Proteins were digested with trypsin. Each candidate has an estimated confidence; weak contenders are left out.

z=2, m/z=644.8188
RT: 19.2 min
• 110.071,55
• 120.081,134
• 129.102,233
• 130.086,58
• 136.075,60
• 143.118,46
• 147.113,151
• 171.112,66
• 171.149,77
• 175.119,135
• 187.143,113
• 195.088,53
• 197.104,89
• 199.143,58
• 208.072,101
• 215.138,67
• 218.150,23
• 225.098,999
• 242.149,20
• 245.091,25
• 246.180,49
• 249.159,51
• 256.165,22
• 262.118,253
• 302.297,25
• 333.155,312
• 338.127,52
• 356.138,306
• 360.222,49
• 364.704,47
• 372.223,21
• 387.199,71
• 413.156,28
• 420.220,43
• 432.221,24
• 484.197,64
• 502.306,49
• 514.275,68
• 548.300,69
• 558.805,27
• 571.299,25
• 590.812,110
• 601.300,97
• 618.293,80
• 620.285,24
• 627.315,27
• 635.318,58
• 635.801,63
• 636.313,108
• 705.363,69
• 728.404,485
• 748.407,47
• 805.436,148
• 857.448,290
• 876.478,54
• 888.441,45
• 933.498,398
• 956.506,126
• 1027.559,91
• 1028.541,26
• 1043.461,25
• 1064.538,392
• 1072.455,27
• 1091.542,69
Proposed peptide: SHMGAGSITSNVK (99%)
Elemental formula: C52H89N17O19S
Share of listed intensity explained: 52%
Backbone bonds with an ion: 10 of 12
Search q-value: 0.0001
Residues whose order the peaks leave open: S7-I8, T9-S10
Peak annotations:
  147.113 y(1)
  246.180 y(2)
  360.222 y(3)
  548.300 y(5)
  748.407 y(7)
  805.436 y(8)
  876.478 y(9)
  933.498 y(10)
  1064.538 y(11)
  601.300 y(12)++
  225.098 b(2)
  356.138 b(3)
  413.156 b(4)
  484.197 b(5)
  1043.461 b(11)
  129.102 y(1)-H2O
  130.086 y(1)-NH3
  338.127 b(3)-H2O
  197.104 a(2)
  635.801 parent-H2O++
  636.313 parent-NH3++
  187.143 int(IT-CO)
  215.138 int(IT)
  110.071 immonium H